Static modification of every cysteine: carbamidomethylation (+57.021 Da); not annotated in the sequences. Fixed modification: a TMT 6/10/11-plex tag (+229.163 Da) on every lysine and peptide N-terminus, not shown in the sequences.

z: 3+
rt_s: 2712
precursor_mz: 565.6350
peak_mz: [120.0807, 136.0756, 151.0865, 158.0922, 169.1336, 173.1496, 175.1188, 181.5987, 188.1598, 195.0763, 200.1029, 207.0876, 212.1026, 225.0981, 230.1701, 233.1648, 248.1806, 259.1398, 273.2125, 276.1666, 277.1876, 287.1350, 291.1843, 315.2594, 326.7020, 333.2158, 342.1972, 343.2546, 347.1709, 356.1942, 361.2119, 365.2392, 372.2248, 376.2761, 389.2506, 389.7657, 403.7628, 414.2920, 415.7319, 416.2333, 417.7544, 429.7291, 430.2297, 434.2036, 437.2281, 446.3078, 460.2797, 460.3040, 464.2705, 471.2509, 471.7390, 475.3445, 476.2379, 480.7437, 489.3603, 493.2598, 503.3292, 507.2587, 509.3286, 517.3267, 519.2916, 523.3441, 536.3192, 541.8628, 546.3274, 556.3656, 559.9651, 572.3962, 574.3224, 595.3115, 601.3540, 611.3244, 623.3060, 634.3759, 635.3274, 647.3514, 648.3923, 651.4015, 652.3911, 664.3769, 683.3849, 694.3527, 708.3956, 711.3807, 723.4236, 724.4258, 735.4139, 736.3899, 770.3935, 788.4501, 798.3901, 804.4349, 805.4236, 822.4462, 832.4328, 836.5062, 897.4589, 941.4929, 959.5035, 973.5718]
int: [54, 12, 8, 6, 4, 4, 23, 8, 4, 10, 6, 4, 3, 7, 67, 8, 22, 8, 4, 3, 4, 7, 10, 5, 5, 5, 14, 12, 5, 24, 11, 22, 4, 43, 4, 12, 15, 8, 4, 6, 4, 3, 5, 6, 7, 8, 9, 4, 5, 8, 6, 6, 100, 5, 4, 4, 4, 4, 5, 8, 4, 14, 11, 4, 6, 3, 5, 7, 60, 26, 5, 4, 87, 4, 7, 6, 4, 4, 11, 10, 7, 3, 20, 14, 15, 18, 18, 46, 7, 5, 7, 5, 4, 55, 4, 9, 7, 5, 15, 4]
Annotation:
| m/z | ion |
|---|---|
| 120.0807 | imm F |
| 158.0922 | y(1)-NH3 |
| 175.1188 | y(1) |
| 200.1029 | int AQ |
| 207.0876 | int HS-H2O |
| 225.0981 | int HS |
| 230.1701 | intact tag |
| 259.1398 | y(2)-NH3 |
| 276.1666 | y(2) |
| 287.1350 | int SAQ |
| 333.2158 | a(1) |
| 347.1709 | int AQF |
| 361.2119 | b(1) |
| 372.2248 | y(3)-NH3 |
| 389.2506 | y(3) |
| 434.2036 | int SAQF |
| 437.2281 | b(5)^2 |
| 471.2509 | y(8)-H2O^2 |
| 471.7390 | b(6)-H2O^2 |
| 476.2379 | b(2) |
| 480.7437 | b(6)^2 |
| 507.2587 | b(7)-H2O^2 |
| 519.2916 | y(4)-NH3 |
| 536.3192 | y(4) |
| 595.3115 | a(3) |
| 623.3060 | b(3) |
| 647.3514 | y(5)-NH3 |
| 664.3769 | y(5) |
| 708.3956 | a(4) |
| 735.4139 | y(6) |
| 736.3899 | b(4) |
| 804.4349 | y(7)-H2O |
| 805.4236 | y(7)-NH3 |
| 822.4462 | y(7) |
| 941.4929 | y(8)-H2O |
| 959.5035 | y(8) |
Sequence: MDFIHSAQFLTR (prob. 0.99)
Modified residues: only the fixed ones
Formula: C74[13C]4H120N19[15N]O20S
Mass error: +1.1 ppm
Intensity explained: 54%
Protein's organism: Rattus norvegicus
Precursor neutral mass: 1693.883 Da
Order not shown by the fragments: none

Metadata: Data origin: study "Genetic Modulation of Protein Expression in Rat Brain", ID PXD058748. The sample was prepared from Rattus norvegicus. Conditions of this sample: material: whole brain. For digestion, trypsin was used. Run on Orbitrap Fusion, fragmented with HCD.